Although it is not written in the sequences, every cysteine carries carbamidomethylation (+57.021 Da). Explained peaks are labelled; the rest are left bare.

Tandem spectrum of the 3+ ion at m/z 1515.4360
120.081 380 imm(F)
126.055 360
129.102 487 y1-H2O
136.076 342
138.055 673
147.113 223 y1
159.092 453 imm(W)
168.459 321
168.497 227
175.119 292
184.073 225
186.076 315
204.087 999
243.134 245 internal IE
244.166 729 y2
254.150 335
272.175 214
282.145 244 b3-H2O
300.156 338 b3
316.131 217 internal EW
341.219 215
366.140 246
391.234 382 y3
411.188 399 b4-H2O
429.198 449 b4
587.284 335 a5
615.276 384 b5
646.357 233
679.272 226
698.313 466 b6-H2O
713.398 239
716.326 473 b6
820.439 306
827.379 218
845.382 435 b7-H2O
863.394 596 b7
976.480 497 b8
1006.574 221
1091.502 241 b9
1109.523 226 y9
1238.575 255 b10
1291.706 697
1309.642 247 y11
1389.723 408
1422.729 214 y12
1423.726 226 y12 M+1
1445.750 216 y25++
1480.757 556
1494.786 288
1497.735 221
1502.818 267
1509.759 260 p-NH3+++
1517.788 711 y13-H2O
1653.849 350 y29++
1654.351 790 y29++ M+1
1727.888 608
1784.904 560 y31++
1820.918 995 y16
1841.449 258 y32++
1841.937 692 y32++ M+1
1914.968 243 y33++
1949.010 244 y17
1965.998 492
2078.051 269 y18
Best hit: EGIEWTFIDFGMDLLACIELIEKPMGILSILEEESMFPK
Reliability: 90%
Mods: only the fixed ones | Molecular formula: C208H323N43O62S4 | Share of listed intensity explained: 60% | Bonds covered: 18 of 38 | Measured neutral mass: 4543.286 Da

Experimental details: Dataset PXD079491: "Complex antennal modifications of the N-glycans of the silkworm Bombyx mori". The material is from Bombyx mori. The sample: extract: HILIC glycopeptide enrichment, trypsin in-solution digest. Protein digestion was performed with trypsin. Which instrument and fragmentation? Q Exactive HF and HCD.